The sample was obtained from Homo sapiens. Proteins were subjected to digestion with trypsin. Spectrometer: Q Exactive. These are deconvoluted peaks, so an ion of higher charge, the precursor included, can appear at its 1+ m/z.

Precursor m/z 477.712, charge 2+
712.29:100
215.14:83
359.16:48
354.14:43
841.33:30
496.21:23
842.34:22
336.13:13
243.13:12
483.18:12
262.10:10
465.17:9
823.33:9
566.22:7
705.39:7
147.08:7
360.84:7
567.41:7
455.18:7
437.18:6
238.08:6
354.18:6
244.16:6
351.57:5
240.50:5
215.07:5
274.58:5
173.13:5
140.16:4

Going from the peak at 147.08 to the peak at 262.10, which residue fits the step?
The observed gap, 115.02, agrees with the residue mass of aspartate (D), 115.03.

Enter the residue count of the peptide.
Residue count: 8.

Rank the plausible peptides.
LESEHPDQ (99%)

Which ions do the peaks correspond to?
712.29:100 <y6>
215.14:83 <a2>
359.16:48 <y3>
354.14:43 <int(SEH)>
841.33:30 <y7>
496.21:23 <y4>
842.34:22 <?>
336.13:13 <int(SEH-18)>
243.13:12 <b2>
483.18:12 <int(ESEH)>
262.10:10 <y2>
465.17:9 <?>
823.33:9 <y7-18>
566.22:7 <?>
705.39:7 <?>
147.08:7 <y1>
360.84:7 <?>
567.41:7 <?>
455.18:7 <?>
437.18:6 <?>
238.08:6 <?>
354.18:6 <?>
244.16:6 <?>
351.57:5 <?>
240.50:5 <?>
215.07:5 <?>
274.58:5 <?>
173.13:5 <?>
140.16:4 <?>